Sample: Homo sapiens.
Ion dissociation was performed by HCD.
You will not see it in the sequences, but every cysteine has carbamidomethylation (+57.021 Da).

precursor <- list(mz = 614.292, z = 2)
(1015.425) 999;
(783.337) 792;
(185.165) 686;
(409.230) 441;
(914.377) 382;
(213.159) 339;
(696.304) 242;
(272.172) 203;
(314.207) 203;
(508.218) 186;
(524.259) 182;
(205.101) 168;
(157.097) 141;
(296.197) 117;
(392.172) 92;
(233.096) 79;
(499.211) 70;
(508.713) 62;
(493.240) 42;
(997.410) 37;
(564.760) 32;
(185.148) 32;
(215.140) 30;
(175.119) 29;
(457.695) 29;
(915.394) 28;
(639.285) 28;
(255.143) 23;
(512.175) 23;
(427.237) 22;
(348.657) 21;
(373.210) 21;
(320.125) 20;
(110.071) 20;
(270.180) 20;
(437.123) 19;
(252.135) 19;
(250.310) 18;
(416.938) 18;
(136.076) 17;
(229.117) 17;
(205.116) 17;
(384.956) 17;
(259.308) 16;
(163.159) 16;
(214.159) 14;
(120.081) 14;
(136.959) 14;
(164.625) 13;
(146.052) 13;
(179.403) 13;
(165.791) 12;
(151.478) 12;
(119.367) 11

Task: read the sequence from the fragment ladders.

Precursor m/z 614.292 at 2+ works out to 1226.569 Da neutral mass.

Starting from water plus a proton (19.018), the y series reads from the C-terminus:
y1 175.119: +156.101 = R
y2 272.172: +97.053 = P
y3 409.230: +137.058 = H
y4 524.259: +115.029 = D
y5 639.285: +115.026 = D
y6 696.304: +57.019 = G
y7 783.337: +87.033 = S
y8 914.377: +131.040 = M
y9 1015.425: +101.048 = T
The gap from the last y ion to the whole peptide (MH+) is 212.15, which corresponds to a gap consistent with L/I + V

For the b series, read from the N-terminus and start from a proton (1.007):
b2 213.159: +212.152 = a gap consistent with L/I + V
b3 314.207: +101.048 = T

That gives (212.152 Da)TMSGDDHPR; these steps do not settle the rest.

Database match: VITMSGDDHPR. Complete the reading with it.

212.152 Da is VI, whose residues add up to 212.152.
Peptide mass: 1226.571 Da (calculated).

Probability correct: 99%
Peak identities:
1015.425 y9
783.337 y7
185.165 a2
409.230 y3
914.377 y8
213.159 b2
696.304 y6
272.172 y2
314.207 b3
508.218 y9^2
524.259 y4
205.101 internal TM-28
296.197 b3-18
392.172 y7^2
233.096 internal TM
499.211 y9-18^2
997.410 y9-18
564.760 y10^2
215.140 internal IT
175.119 y1
457.695 y8^2
639.285 y5
255.143 y2-17
427.237 b4-18
348.657 y6^2
320.125 internal TMS
110.071 imm(H)